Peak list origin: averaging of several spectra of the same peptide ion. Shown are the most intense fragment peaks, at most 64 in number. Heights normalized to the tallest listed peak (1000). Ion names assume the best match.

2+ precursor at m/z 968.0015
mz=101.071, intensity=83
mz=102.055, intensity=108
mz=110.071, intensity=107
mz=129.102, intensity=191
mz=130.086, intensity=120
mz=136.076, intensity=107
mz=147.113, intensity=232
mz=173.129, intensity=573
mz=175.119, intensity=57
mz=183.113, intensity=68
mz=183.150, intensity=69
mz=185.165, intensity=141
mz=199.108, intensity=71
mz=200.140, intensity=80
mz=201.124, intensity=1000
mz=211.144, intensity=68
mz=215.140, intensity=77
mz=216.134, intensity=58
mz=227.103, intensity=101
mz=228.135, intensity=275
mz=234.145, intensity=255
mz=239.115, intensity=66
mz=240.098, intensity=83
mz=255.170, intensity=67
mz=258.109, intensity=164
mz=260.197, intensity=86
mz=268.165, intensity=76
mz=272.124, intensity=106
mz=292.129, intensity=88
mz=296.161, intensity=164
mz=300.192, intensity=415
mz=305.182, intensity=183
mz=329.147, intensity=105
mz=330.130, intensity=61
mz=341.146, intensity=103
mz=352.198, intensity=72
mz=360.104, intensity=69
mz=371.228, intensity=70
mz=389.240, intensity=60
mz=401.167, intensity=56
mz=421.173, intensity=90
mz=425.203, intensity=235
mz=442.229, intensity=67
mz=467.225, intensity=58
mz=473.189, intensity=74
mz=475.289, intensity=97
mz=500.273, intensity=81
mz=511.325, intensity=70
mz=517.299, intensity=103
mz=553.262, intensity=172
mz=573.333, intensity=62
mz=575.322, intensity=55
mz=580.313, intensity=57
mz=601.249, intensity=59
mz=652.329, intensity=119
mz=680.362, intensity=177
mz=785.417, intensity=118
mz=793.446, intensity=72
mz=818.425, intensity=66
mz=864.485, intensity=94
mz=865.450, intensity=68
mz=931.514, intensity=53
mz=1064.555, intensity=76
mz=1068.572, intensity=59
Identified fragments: 101.071 -> Q immonium, 102.055 -> E immonium, 129.102 -> y1-H2O, 130.086 -> y1-NH3, 136.076 -> Y immonium, 147.113 -> y1, 173.129 -> a2, 183.113 -> b2-H2O, 201.124 -> b2, 240.098 -> internal-QE-H2O, 258.109 -> internal-QE, 260.197 -> y2, 272.124 -> internal-AEA, 292.129 -> internal-YQ, 300.192 -> b3, 330.130 -> internal-DDV, 360.104 -> internal-EDD, 371.228 -> y3-H2O, 389.240 -> y3, 401.167 -> internal-DDVA, 421.173 -> internal-YQE, 473.189 -> internal-IEDD, 500.273 -> y4-NH3, 517.299 -> y4, 680.362 -> y5, 793.446 -> y6, 864.485 -> y7, 1064.555 -> y9
Likeliest peptide: SLVIEDDVAEALYQELK (0.99)
Mods: none; Share of listed intensity explained: 56%; Bonds covered: 10 of 16; From protein: Guanosine-inosine kinase (gsk, P0AEW6); Taxon: Escherichia coli; Order not fixed by the main ion series: S1-L2, I4-V8, A9-E10

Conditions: The sample material stems from Escherichia coli. Dissociation method: HCD.